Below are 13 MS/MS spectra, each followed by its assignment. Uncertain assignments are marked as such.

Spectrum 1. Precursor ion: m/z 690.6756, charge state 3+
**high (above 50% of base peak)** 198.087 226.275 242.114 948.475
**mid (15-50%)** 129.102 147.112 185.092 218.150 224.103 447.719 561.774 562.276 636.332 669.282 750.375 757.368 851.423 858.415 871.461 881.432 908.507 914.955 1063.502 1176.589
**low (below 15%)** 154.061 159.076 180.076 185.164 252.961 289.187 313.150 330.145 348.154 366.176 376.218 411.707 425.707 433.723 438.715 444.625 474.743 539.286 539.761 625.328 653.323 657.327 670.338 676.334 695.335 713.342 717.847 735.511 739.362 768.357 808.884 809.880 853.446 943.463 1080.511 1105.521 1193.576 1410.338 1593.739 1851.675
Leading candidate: T[Dehydrated]TGLVESSHLDPTNPYSAAK, probability 45%; TT[Dehydrated]GLVESSHLDPTNPYSAAK, probability 45%
Protein match: NAD(P)-binding domain-containing protein (CHLRE_02g083800v5, A0A2K3E0N9) | Precursor neutral mass: 2069.005 Da
Fragment annotation, taking the likeliest candidate: 129.10: y1-H2O, 147.11: y1, 159.08: int(TG), 185.09: b2, 218.15: y2, 224.10: b3-H2O, 242.11: b3, 289.19: y3, 313.15: int(PTN), 330.15: int(PYS-H2O), 348.15: int(PYS), 366.18: int(HLD), 376.22: y4, 438.72: b9-H2O++, 447.72: b9++, 474.74: y9++, 539.29: y5, 561.77: b11++, 562.28: b11++ isotope, 636.33: y6, 657.33: y12++, 670.34: b7, 717.85: b14++, 739.36: b8-H2O, 750.38: y7, 757.37: b8, 808.88: y15++, 851.42: y8, 858.42: y16++, 914.96: y17++, 943.46: y18++, 948.48: y9, 1063.50: y10, 1176.59: y11

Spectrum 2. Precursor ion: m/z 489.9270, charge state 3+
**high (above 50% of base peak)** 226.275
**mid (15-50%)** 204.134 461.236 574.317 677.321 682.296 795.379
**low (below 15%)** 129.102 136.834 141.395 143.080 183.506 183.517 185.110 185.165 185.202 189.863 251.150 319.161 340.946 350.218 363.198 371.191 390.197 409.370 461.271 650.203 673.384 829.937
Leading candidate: HLVC[Carbamidomethyl]N[Deamidated]GLVLAADGK, probability 90%
Theoretical neutral mass: 1466.7551 Da | Matched intensity: 53% | Bonds covered: 9 of 13 | Protein match: isoleucine--tRNA ligase (CHLRE_16g651750v5, A8J9F3) | Precursor neutral mass: 1466.759 Da
Fragment annotation: 129.10: y1-H2O, 143.08: int(AA), 204.13: y2, 251.15: b2, 319.16: y3, 350.22: b3, 371.19: int(LAAD), 390.20: y4, 461.24: y5, 574.32: y6, 673.38: y7, 682.30: b6, 795.38: b7

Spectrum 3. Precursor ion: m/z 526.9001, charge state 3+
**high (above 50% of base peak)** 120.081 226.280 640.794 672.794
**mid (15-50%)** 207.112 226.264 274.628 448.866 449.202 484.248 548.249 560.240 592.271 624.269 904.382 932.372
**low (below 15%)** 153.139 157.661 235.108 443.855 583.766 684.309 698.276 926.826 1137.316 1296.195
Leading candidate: FSPQSSFEVPM[Oxidation]ER, carrying a sodium ion in place of a proton (+21.982 Da) at an undetermined site, probability 40%
Precursor neutral mass: 1577.678 Da
Fragment annotation: 120.08: immonium F, 207.11: a2, 235.11: b2, 274.63: y4++, 448.87: y11+++, 449.20: y11+++ isotope, 484.25: y4-CH4SO, 548.25: y4, 560.24: y9++, 592.27: y10-CH4SO++, 624.27: y10++, 640.79: y11-CH4SO++, 672.79: y11++, 698.28: int(PQSSFE[Cation:Na]), 904.38: a8, 932.37: b8

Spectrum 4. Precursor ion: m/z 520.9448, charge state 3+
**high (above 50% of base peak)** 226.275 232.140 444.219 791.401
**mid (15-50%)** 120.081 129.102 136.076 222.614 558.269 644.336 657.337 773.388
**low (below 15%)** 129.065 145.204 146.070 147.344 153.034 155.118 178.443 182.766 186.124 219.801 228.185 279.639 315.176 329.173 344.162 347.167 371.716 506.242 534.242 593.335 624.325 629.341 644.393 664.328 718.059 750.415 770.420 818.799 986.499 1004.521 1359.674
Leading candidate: none found
Precursor neutral mass: 1559.813 Da

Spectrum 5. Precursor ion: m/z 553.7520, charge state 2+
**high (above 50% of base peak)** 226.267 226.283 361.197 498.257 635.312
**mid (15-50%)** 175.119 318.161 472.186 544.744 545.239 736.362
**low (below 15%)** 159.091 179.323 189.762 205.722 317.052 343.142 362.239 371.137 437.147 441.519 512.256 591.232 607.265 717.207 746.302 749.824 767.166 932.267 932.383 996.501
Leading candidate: C[Carbamidomethyl]N[Ammonia-loss]LTHHWR, probability 75%
Precursor neutral mass: 1105.489 Da
Fragment annotation: 159.09: immonium W, 175.12: y1, 318.16: y4++, 343.14: a3, 361.20: y2, 371.14: b3, 472.19: b4, 498.26: y3, 544.74: p-H2O++, 545.24: p-NH3++, 591.23: b5-H2O, 635.31: y4, 736.36: y5, 746.30: b6, 932.38: b7

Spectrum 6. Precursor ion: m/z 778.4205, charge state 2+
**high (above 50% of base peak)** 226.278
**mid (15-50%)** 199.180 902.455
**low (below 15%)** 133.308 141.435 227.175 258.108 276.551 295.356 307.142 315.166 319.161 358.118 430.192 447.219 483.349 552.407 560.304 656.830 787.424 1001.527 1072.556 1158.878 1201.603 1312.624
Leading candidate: LLQEAVDNLIQN[Deamidated]GK, probability 90%
Theoretical neutral mass: 1554.8253 Da | Matched intensity: 48% | Bonds covered: 9 of 13 | Precursor neutral mass: 1554.826 Da
Fragment annotation: 199.18: a2, 227.18: b2, 258.11: int(QE), 319.16: y3, 430.19: y4-NH3, 447.22: y4, 560.30: y5, 787.42: y7, 902.46: y8, 1001.53: y9, 1072.56: y10, 1201.60: y11, 1312.62: y12-NH3

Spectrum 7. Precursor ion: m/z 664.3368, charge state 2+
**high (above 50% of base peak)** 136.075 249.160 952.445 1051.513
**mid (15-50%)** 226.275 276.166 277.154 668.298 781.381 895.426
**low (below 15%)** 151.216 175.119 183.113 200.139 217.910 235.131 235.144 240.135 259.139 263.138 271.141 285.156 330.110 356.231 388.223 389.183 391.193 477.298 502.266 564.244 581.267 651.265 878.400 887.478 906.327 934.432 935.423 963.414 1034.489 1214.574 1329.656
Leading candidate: LYVGNLSW[Trp->Kynurenin]DTR, probability 90%
Theoretical neutral mass: 1326.6568 Da | Matched intensity: 89% | Bonds covered: 10 of 10 | Protein match: RRM domain-containing protein (CHLRE_09g392350v5, A0A2K3DDE6) | Precursor neutral mass: 1326.659 Da
Fragment annotation: 136.08: immonium Y, 175.12: y1, 235.14: int(YV-CO), 249.16: a2, 263.14: int(YV), 271.14: int(VGN), 276.17: y2, 277.15: b2, 285.16: int(GNL), 391.19: y3, 564.24: y4-NH3, 581.27: y4, 668.30: y5, 781.38: y6, 878.40: y7-NH3, 895.43: y7, 934.43: y8-H2O, 935.42: y8-NH3, 952.45: y8, 1034.49: b9-H2O, 1051.51: y9, 1214.57: y10

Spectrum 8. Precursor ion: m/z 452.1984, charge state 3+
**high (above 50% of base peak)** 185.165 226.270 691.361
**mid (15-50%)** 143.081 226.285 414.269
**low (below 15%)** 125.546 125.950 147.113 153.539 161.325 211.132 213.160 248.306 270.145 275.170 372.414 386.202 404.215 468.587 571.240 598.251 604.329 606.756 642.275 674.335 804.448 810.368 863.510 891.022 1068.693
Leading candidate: AAASDEAATDPAVK with a calcium ion in place of two protons (+37.947 Da) (unlocalised), probability 40%
Precursor neutral mass: 1353.573 Da
Fragment annotation: 143.08: b2, 147.11: y1, 414.27: y4, 571.24: y11++, 598.25: b7-H2O, 606.76: y12++, 642.28: y13++, 810.37: y8

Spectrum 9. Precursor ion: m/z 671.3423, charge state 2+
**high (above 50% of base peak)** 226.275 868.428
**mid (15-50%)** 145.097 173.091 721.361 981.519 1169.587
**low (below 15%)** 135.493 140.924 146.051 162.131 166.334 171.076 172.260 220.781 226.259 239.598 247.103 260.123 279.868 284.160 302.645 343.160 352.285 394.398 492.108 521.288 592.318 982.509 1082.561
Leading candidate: TASTLFEW[Trp->Kynurenin]VQR, probability 85%
Theoretical neutral mass: 1340.6725 Da | Matched intensity: 47% | Bonds covered: 6 of 10 | Precursor neutral mass: 1340.670 Da
Fragment annotation: 145.10: a2, 173.09: b2, 260.12: b3, 343.16: b4-H2O, 592.32: y4, 721.36: y5, 868.43: y6, 981.52: y7, 1082.56: y8, 1169.59: y9

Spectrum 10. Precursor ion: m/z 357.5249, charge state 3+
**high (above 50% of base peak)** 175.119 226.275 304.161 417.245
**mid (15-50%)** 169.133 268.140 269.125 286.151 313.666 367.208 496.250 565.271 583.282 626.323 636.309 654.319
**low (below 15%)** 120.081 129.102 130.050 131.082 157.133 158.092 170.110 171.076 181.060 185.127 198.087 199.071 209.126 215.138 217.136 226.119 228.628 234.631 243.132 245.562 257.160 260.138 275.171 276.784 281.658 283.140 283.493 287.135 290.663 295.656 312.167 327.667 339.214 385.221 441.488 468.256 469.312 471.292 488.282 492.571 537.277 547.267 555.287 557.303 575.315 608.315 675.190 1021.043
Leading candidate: ERVE[Dehydrated]SAIER, probability 75%; ERVES[Dehydrated]AIER, probability 15%
Protein match: Iron-sulfur cluster biosynthesis family (CHLRE_07g338350v5, A0A2K3DKE5) | Precursor neutral mass: 1069.553 Da
Fragment annotation, taking the likeliest candidate: 157.13: int(AI-CO), 158.09: y1-NH3, 171.08: int(E[Dehydrated]S-CO), 175.12: y1, 181.06: int(E[Dehydrated]S-H2O), 185.13: int(AI), 199.07: int(E[Dehydrated]S), 209.13: y3++, 215.14: int(IE-CO), 243.13: int(IE), 268.14: b2-H2O, 269.13: b2-NH3, 283.14: b5-H2O++, 286.15: b2, 287.14: y2-NH3, 304.16: y2, 327.67: b6++, 367.21: b3-H2O, 385.22: b3, 417.25: y3, 468.26: a4, 488.28: y4, 496.25: b4, 555.29: a5, 557.30: y5-H2O, 565.27: b5-H2O, 575.32: y5, 583.28: b5, 626.32: a6, 636.31: b6-H2O, 654.32: b6

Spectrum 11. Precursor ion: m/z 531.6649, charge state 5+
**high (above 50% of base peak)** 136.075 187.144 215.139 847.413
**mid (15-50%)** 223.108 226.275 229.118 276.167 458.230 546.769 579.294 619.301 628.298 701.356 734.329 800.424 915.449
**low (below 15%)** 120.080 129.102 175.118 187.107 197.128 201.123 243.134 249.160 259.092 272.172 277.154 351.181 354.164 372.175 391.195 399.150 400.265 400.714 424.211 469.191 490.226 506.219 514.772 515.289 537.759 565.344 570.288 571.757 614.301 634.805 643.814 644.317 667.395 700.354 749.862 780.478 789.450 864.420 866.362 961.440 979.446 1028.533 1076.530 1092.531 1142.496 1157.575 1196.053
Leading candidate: IDKHPN[Deamidated]ADSLYLEEIDVGEDKPR, probability 90%
Theoretical neutral mass: 2653.2871 Da | Matched intensity: 56% | Bonds covered: 14 of 22 | Protein match: tRNA-binding domain-containing protein (CHLRE_03g145967v5, A0A2K3DVD7) | Precursor neutral mass: 2653.288 Da
Fragment annotation: 136.08: immonium Y, 175.12: y1, 201.12: a2, 215.14: int(LE-CO), 229.12: b2, 243.13: int(LE), 249.16: int(LY-CO), 259.09: int(EE), 272.17: y2, 277.15: int(LY), 351.18: y6++, 354.16: int(LEE-H2O), 372.18: int(LEE), 399.15: int(PN[Deamidated]AD), 400.27: y3, 400.71: y7++, 458.23: y8++, 490.23: b9++, 514.77: y9++, 515.29: y4, 537.76: b10-H2O++, 546.77: b10++, 570.29: y10-H2O++, 579.29: y10++, 619.30: b11-H2O++, 628.30: b11++, 634.81: y11-H2O++, 643.81: y11++, 644.32: y11++ isotope, 700.35: y12++, 701.36: y6, 800.42: y7, 915.45: y8, 961.44: b9-H2O, 979.45: b9, 1028.53: y9, 1092.53: b10, 1157.58: y10

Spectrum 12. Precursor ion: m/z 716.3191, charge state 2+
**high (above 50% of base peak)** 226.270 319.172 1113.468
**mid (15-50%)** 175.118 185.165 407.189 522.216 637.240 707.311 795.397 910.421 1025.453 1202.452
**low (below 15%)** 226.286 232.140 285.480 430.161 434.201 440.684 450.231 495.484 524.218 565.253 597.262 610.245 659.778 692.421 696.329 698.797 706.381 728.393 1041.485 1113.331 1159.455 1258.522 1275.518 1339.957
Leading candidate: LVGDDDVVYDSGR with a sodium ion in place of a proton (+21.982 Da); the site is not settled, probability 90%
Protein match: Iron-sulfur cluster biosynthesis family (CHLRE_07g338350v5, A0A2K3DKE5) | Precursor neutral mass: 1430.624 Da
Fragment annotation: 175.12: y1, 185.17: a2, 232.14: y2, 319.17: y3, 407.19: b4, 434.20: y4, 522.22: b5, 597.26: y5, 610.25: y11++, 637.24: b6, 659.78: y12++, 696.33: y6, 707.31: p-H2O++, 795.40: y7, 910.42: y8, 1025.45: y9, 1113.47: b10, 1202.45: y11-NH3

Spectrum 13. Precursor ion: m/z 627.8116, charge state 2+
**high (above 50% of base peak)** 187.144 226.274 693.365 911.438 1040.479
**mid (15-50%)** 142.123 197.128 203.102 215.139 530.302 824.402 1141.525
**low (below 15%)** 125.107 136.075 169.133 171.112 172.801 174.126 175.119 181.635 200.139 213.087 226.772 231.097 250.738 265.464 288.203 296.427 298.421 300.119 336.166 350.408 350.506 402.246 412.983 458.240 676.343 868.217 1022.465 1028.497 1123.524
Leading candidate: LTESMYQNLR, probability 99%
Theoretical neutral mass: 1253.6074 Da | Matched intensity: 71% | Bonds covered: 9 of 9 | Protein match: isoleucine--tRNA ligase (CHLRE_16g651750v5, A8J9F3) | Precursor neutral mass: 1253.609 Da
Fragment annotation: 136.08: immonium Y, 175.12: y1, 187.14: a2, 197.13: b2-H2O, 203.10: int(TE-CO), 213.09: int(TE-H2O), 215.14: b2, 231.10: int(TE), 288.20: y2, 402.25: y3, 530.30: y4, 676.34: y5-NH3, 693.37: y5, 824.40: y6, 911.44: y7, 1022.47: y8-H2O, 1040.48: y8, 1123.52: y9-H2O, 1141.53: y9

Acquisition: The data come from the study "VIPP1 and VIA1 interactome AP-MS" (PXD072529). The study's record names Synechocystis sp. PCC 6803 and Chlamydomonas reinhardtii. Recorded for this sample: extract: co-immunoprecipitation eluate, in-gel trypsin digest. Proteolytic enzyme: trypsin. MS/MS fragmentation: HCD.